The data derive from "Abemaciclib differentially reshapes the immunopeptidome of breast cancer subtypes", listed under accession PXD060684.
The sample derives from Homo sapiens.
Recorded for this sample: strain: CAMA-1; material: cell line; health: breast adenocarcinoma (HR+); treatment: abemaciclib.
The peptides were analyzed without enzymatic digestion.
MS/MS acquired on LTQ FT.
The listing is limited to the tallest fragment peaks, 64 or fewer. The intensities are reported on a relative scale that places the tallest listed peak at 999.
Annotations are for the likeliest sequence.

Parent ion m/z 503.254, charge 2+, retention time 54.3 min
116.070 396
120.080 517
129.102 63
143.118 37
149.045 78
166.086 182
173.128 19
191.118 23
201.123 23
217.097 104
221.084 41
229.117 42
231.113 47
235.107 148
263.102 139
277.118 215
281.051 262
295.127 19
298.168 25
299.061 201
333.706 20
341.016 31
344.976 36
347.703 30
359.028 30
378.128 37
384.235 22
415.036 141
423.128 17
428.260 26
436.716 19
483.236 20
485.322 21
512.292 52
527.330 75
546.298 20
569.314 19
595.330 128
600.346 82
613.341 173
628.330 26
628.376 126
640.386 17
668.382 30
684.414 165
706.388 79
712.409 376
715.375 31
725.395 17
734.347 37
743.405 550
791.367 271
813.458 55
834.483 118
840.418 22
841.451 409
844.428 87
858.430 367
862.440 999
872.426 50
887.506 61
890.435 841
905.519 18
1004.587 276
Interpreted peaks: y1 116.070; y4 428.260; y5 527.330; y6 628.376; y7 743.405; y8 858.430; b2 263.102; b3 378.128; b6 734.347; b7 791.367; b8 890.435; y7-H2O 725.395; y8-H2O 840.418; b8-H2O 872.426; b8-H2O^2+ 436.716; a2 235.107; a8 862.440; int. TV-CO 173.128; int. TV 201.123; imm(F) 120.080
What it could be:
  FDDTVRGVP: 99%
Modified residues: none
Theoretical neutral mass: 1004.4927 Da
Bonds covered: 8 of 8
Protein: Trefoil factor 1 (TFF1, P04155)
Residues: 58-66
Taxon: Homo sapiens
Observed mass: 1004.493 Da
Further peaks fit a co-eluting peptide: RQVGATVEF (2+), giving y1 166.086; y2 295.127; b3 384.235; b5 512.292; b6 613.341; b7 712.409; b8 841.451